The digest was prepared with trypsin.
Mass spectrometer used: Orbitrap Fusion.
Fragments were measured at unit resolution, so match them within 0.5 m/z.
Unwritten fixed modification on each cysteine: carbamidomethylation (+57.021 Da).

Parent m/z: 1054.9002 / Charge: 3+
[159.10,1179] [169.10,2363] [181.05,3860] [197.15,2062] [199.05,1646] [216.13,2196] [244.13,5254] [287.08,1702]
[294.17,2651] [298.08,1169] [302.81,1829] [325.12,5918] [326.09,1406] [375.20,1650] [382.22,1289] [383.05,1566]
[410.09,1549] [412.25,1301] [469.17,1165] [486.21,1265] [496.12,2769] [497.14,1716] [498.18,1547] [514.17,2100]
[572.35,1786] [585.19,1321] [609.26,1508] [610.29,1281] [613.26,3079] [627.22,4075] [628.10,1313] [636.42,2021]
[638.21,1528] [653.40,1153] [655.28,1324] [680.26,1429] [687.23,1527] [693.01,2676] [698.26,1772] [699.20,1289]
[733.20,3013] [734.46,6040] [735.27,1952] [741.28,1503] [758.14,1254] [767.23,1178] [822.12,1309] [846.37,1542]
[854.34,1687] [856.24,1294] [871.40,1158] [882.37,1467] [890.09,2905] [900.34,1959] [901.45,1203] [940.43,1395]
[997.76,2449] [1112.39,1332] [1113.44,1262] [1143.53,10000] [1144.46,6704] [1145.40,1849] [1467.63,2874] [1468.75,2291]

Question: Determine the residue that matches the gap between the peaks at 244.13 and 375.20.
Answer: With a residue mass of 131.04, methionine (M) matches the gap of 131.07.

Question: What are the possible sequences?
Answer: {"SQAGGLLASAANAGNTPTLPVQPSLLSSALMPK": 0.99}

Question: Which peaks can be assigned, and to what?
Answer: [(199.05, "b2-NH3"), (216.13, "b2"), (244.13, "y2"), (287.08, "b3"), (375.20, "y3"), (383.05, "b5-H2O"), (486.21, "a6"), (496.12, "b6-H2O"), (514.17, "b6"), (572.35, "y11²⁺"), (609.26, "b7-H2O"), (627.22, "b7"), (628.10, "b7 isotope"), (636.42, "y12²⁺"), (680.26, "b8-H2O"), (693.01, "b16²⁺"), (698.26, "b8"), (733.20, "y7"), (734.46, "y14²⁺"), (741.28, "b17²⁺"), (767.23, "b9-H2O"), (846.37, "y8"), (856.24, "b10"), (890.09, "y17²⁺"), (940.43, "y18²⁺"), (997.76, "y19²⁺"), (1112.39, "b13"), (1143.53, "y11"), (1144.46, "y11 isotope"), (1467.63, "y14"), (1468.75, "y14 isotope")]

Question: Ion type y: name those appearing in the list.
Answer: y2, y3, y7, y8, y11, y12, y14, y17, y18 and y19.